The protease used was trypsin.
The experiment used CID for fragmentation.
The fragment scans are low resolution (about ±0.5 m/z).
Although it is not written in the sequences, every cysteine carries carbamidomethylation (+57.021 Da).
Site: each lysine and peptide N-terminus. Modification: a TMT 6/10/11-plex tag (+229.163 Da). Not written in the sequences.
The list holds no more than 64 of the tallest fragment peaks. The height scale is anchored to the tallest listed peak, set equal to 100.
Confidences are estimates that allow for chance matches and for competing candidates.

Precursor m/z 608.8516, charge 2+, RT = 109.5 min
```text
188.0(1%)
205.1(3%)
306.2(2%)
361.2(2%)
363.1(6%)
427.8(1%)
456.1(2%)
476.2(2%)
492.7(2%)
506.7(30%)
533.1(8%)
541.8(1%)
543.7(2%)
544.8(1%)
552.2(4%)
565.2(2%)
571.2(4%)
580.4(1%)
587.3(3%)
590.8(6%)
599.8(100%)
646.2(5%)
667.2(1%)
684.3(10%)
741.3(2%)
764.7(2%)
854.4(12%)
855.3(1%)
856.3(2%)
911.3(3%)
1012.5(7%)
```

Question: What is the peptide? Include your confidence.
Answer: MPLIGLGTW, probability 99%

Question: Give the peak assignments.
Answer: 205.1 -> y1; 363.1 -> y3; 533.1 -> y5; 646.2 -> y6; 571.2 -> b3; 684.3 -> b4; 854.4 -> b6; 911.3 -> b7; 1012.5 -> b8; 599.8 -> precursor-H2O^2+; 855.3 -> b6 isotope

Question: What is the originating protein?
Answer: Aldo-keto reductase family 1 member A1 (Akr1a1, Q9JII6), residues 14 to 22 (shared; other genes: 1).

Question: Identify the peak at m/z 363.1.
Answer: The identity of the m/z 363.1 peak is y3: the last 3 residues (GTW), charge 1+.

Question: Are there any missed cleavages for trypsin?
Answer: Zero missed sites.